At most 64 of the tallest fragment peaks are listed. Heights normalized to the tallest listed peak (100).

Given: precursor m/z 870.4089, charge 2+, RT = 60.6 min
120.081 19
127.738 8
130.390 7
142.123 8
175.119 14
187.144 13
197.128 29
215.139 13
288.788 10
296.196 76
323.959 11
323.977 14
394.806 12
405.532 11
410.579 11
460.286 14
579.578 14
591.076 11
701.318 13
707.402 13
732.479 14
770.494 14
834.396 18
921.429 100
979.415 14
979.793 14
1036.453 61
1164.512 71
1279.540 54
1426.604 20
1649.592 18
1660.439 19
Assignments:
921.43	y(9)
296.20	b(3)-H2O
1164.51	y(12)
1036.45	y(10)
1279.54	y(13)
197.13	b(2)-H2O
1426.60	y(14)
120.08	Imm-F
834.40	y(8)
175.12	y(1)
460.29	y(4)
187.14	a(2)
215.14	b(2)
Sequence: LTVFDGADSGSDDTAIR [99%]
Modifications: none
Molecular formula: C72H114N20O30
Precursor mass error: +1.3 ppm
Backbone bonds with an ion: 9 of 16
Source protein: Peptide-N(4)-(N-acetyl-beta-glucosaminyl)asparagine amidase (THSYN_10860, A0A2K8U758)
Residues: 2555-2571
Species: Candidatus Thiodictyon
Measured neutral mass: 1738.803 Da
Order not shown by the fragments: L1-T2, G6-A7, G10-D13, T14-I16

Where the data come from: Origin (species): Candidatus Thiodictyon syntrophicum str. Cad16. Sample details: strain: Cad16T; genome: GCA_002813775.1; material: cells from in situ dialysis bag culture; medium: autotrophic Pfennig's medium II; setting: Lake Cadagno chemocline, in situ. Digestion: trypsin. Instrument and fragmentation method: Q Exactive, HCD.